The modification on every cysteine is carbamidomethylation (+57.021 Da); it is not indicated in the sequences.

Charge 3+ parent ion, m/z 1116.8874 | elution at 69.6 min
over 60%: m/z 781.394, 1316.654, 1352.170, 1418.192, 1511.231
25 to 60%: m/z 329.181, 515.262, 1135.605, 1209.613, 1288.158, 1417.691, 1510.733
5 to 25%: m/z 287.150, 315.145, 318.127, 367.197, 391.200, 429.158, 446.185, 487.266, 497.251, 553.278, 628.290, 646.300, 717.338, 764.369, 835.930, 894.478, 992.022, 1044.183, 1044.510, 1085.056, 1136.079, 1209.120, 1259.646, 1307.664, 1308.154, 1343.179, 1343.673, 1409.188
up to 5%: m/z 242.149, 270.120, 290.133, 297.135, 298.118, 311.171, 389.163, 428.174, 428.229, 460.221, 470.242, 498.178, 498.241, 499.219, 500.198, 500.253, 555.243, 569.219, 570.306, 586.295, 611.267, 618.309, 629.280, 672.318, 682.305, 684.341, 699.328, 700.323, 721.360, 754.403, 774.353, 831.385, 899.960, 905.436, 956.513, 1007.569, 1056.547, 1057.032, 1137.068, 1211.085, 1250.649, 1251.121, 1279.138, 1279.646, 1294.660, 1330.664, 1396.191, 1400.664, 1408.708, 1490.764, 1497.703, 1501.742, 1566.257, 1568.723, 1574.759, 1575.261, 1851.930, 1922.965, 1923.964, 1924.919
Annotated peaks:
internal LQ 242.149
internal QW-CO 287.150
internal WM-CO 290.133
b3-H2O+ 311.171
internal QW 315.145
internal WM 318.127
b3+ 329.181
internal WMA 389.163
y7++ 391.200
internal LQW 428.229
internal QWM 446.185
a4+ 487.266
b4-H2O+ 497.251
b4-NH3+ 498.241
y4+ 500.253
b4+ 515.262
a5+ 618.309
b5-H2O+ 628.290
b5-NH3+ 629.280
b5+ 646.300
y6+ 684.341
b6-H2O+ 699.328
b6-NH3+ 700.323
b6+ 717.338
y13++ 754.403
y7-NH3+ 764.369
b7+ 774.353
y7+ 781.394
b8+ 831.385
y14++ 835.930
y8+ 894.478
y15++ 899.960
y16++ 956.513
y17++ 992.022
y9+ 1007.569
y18++ 1056.547
y19++ 1085.056
y10+ 1135.605
y21++ 1209.120
y21++ isotope 1209.613
y11+ 1250.649
y22-NH3++ 1251.121
y22++ 1259.646
y23-H2O++ 1279.138
y23-NH3++ 1279.646
y23++ 1288.158
y24-H2O++ 1307.664
y24-NH3++ 1308.154
y24++ 1316.654
y25-H2O++ 1343.179
y25-NH3++ 1343.673
y25++ 1352.170
y26-H2O++ 1408.708
y26-NH3++ 1409.188
y26++ 1417.691
y26++ isotope 1418.192
y13-NH3+ 1490.764
y27-H2O++ 1501.742
y27++ 1510.733
y27++ isotope 1511.231
y28-NH3++ 1566.257
y28++ 1574.759
y28++ isotope 1575.261
Rank 1: SLQWMAGGTFTGEALQYTRDQLLPPSPNNR
Est. probability: 0.99
Formula: C147H226N42O46S | Matched intensity: 87% | Cleavages seen: 22 of 29 | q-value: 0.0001 | Residues whose order the peaks leave open: S1-L2, F10-T11, T18-R19, P25-S26, P27-R30

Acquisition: The sample was taken from Homo sapiens. Sample details: material: healthy skin; clinical group: healthy volunteer. Digestion of the proteins employed trypsin. MS/MS on Q Exactive, fragmentation by HCD.